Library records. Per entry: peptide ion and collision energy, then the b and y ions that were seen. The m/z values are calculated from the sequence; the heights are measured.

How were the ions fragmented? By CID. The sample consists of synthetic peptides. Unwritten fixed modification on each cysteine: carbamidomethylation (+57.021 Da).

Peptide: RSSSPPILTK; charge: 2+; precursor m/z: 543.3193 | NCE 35
244.140 70 b2
248.160 380 y2
258.132 80 b5(2+)
286.194 60 y5(2+)
306.659 160 b6(2+)
331.172 50 b3
361.245 270 y3
363.201 50 b7(2+)
418.204 130 b4
419.743 170 b8(2+)
421.753 50 y8(2+)
465.269 50 y9(2+)
470.267 300 b9(2+)
474.329 40 y4
515.257 170 b5
571.381 60 y5
612.310 50 b6
668.434 120 y6
725.394 809 b7
755.466 20 y7
838.478 999 b8
842.498 50 y8
929.530 60 y9
939.526 450 b9

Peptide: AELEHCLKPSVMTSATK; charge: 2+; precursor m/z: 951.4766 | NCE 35
406.230 40 y4
491.245 20 b8(2+)
507.277 60 y5
539.771 50 b9(2+)
580.273 130 b5
581.829 20 y11(2+)
632.821 10 b11(2+)
638.318 100 y6
661.844 50 y12(2+)
698.342 10 b12(2+)
730.373 280 y13(2+)
737.386 40 y7
740.303 280 b6
748.865 20 b13(2+)
792.381 30 b14(2+)
794.895 90 y14(2+)
824.418 40 y8
827.900 70 b15(2+)
851.437 410 y15(2+)
853.387 410 b7
878.424 110 b16(2+)
915.958 80 y16(2+)
921.471 999 y9
981.482 280 b8
1049.566 310 y10
1078.535 20 b9
1162.650 220 y11
1165.567 20 b10
1264.635 90 b11
1322.681 240 y12
1395.676 90 b12
1459.740 70 y13
1496.724 40 b13
1583.756 10 b14
1654.793 40 b15
1755.840 10 b16

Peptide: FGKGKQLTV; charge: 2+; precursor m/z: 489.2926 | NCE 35
205.097 50 b2
219.134 180 y2
332.218 20 y3
333.192 80 b3
380.229 130 b7(2+)
387.248 360 y7(2+)
390.214 50 b4
415.758 250 y8(2+)
430.753 999 b8(2+)
460.277 40 y4
518.309 70 b5
588.372 30 y5
645.393 330 y6
646.367 160 b6
759.451 300 b7
773.488 40 y7
830.509 30 y8
860.499 50 b8

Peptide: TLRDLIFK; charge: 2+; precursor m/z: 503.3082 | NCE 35
147.113 50 y1
215.139 10 b2
260.678 10 y4(2+)
294.181 390 y2
318.192 30 y5(2+)
356.721 10 b6(2+)
371.240 40 b3
396.242 20 y6(2+)
407.265 60 y3
430.255 10 b7(2+)
452.784 30 y7(2+)
486.267 390 b4
520.349 200 y4
599.351 150 b5
635.376 240 y5
712.435 999 b6
791.477 30 y6
859.504 619 b7

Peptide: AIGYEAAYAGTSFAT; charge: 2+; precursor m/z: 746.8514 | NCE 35
405.213 100 b4
425.203 100 y4
526.251 200 y5
534.256 100 b5
583.272 500 y6
605.293 250 b6
654.309 949 y7
676.330 650 b7
817.373 550 y8
839.393 999 b8
888.410 250 y9
910.430 750 b9
959.447 250 y10
967.452 150 b10
1068.500 400 b11
1088.490 150 y11
1155.532 100 b12
1302.600 150 b13

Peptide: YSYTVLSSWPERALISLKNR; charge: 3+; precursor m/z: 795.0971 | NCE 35
251.103 10 b2
414.166 10 b3
417.257 30 y3
515.214 30 b4
530.341 40 y4
535.843 40 y9(2+)
600.365 30 y10(2+)
614.282 50 b5
617.373 110 y5
648.891 290 y11(2+)
727.366 50 b6
730.457 160 y6
735.357 30 b12(2+)
741.931 300 y12(2+)
770.875 60 b13(2+)
785.447 360 y13(2+)
814.398 20 b7
827.417 40 b14(2+)
828.963 669 y14(2+)
843.541 40 y7
883.959 40 b15(2+)
885.505 999 y15(2+)
901.430 30 b8
914.578 30 y8
927.475 40 b16(2+)
935.039 300 y16(2+)
985.563 330 y17(2+)
1048.065 20 b18(2+)
1067.094 280 y18(2+)
1070.679 30 y9
1087.510 10 b9
1105.086 20 b19(2+)
1110.610 120 y19(2+)

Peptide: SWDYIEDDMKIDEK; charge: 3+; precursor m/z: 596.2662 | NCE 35
274.119 100 b2
276.155 30 y2
389.146 40 b3
497.232 20 y8(2+)
552.209 20 b4
561.753 50 y9(2+)
618.295 80 y10(2+)
699.826 170 y11(2+)
756.322 50 b12(2+)
757.340 999 y12(2+)
850.380 20 y13(2+)

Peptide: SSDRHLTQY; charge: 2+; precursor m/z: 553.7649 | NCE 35
182.081 30 y1
292.133 250 b5(2+)
310.140 120 y2
348.675 60 b6(2+)
399.199 140 b7(2+)
409.219 60 y6(2+)
411.187 160 y3
446.199 140 b4
463.228 999 b8(2+)
466.733 30 y7(2+)
510.249 30 y8(2+)
524.271 50 y4
583.258 150 b5
661.330 50 y5
696.342 599 b6
797.390 350 b7
817.432 40 y6
925.449 40 b8
932.458 20 y7

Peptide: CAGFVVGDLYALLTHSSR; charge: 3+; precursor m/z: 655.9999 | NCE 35
232.075 50 b2
243.625 20 y4(2+)
289.096 90 b3
349.183 30 y3
407.233 10 y7(2+)
436.165 70 b4
442.751 20 y8(2+)
486.242 50 y4
524.283 50 y9(2+)
535.233 90 b5
580.825 50 y10(2+)
587.290 90 y5
634.302 110 b6
638.338 270 y11(2+)
666.849 170 y12(2+)
691.323 10 b7
700.374 70 y6
716.383 519 y13(2+)
765.917 669 y14(2+)
806.350 20 b8
813.458 50 y7
839.452 180 y15(2+)
852.924 20 b16(2+)
867.962 999 y16(2+)
884.495 60 y8
896.440 20 b17(2+)
903.481 70 y17(2+)
919.434 30 b9
1047.558 20 y9

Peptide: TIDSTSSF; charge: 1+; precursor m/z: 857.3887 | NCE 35
253.118 21 y2
330.166 166 b3
340.150 83 y3
417.198 187 b4
441.198 146 y4
518.246 624 b5
528.230 270 y5
605.278 624 b6
643.257 603 y6
692.310 999 b7

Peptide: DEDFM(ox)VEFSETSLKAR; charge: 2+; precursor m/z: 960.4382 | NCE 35
360.104 70 b3
374.251 110 y3
446.248 30 y8(2+)
487.335 60 y4
507.172 70 b4
574.367 170 y5
584.304 20 y10(2+)
633.838 30 y11(2+)
654.208 90 b5
675.415 330 y6
707.356 150 y12(2+)
753.276 130 b6
780.890 549 y13(2+)
804.457 200 y7
837.864 50 b14(2+)
838.403 270 y14(2+)
873.382 40 b15(2+)
882.319 140 b7
891.489 659 y8
902.925 539 y15(2+)
1029.387 80 b8
1038.558 779 y9
1116.419 30 b9
1167.600 999 y10
1245.462 20 b10
1266.669 529 y11
1346.509 50 b11
1413.704 140 y12
1433.541 20 b12
1546.625 20 b13
1560.773 30 y13
1675.800 10 y14
1745.757 50 b15